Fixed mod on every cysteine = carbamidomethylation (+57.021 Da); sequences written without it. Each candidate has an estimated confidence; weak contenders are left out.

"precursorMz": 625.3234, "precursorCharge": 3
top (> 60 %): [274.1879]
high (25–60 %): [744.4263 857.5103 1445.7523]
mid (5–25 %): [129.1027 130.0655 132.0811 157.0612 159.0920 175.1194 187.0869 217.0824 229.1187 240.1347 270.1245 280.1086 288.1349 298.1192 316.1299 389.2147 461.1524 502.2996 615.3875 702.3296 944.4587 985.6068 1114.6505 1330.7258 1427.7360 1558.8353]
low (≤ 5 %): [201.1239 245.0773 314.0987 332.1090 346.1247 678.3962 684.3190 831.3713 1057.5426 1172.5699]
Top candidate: EWIDTDEKIEIIDVR
Assignment confidence: 99%
PTMs: none
Formula: C83H132N20O29
Calculated monoisotopic mass: 1872.9469 Da
Error: +0.8 ppm
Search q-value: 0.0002
Source protein: Adenylyltransferase/sulfurtransferase MoeZ (moeZ, A0ABY3Z0B4)
Residues: 330-344
Species: Streptomyces rimosus
Stretches of unproven order: E1-W2, T5-D6
What each peak is:
- 159.0920: immonium W
- 175.1194: y1
- 201.1239: int. ID-CO
- 217.0824: int. DT
- 229.1187: int. ID
- 245.0773: int. DE
- 274.1879: y2
- 288.1349: a2
- 298.1192: b2-H2O
- 314.0987: int. DTD-H2O
- 316.1299: b2
- 332.1090: int. DTD
- 346.1247: int. TDE
- 389.2147: y3
- 461.1524: int. DTDE
- 502.2996: y4
- 615.3875: y5
- 744.4263: y6
- 857.5103: y7
- 985.6068: y8
- 1114.6505: y9
- 1330.7258: y11
- 1427.7360: y12-H2O
- 1445.7523: y12
- 1558.8353: y13

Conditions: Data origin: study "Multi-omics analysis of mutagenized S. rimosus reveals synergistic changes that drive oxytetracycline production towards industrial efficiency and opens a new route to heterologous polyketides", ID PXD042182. Origin (species): Streptomyces rimosus subsp. rimosus. Sample conditions: material: cells. The peptides come from proteins digested with trypsin. Spectra from Q Exactive HF. Peaks come from MaxQuant's processed lists, in which most multiply charged fragments are given as 1+.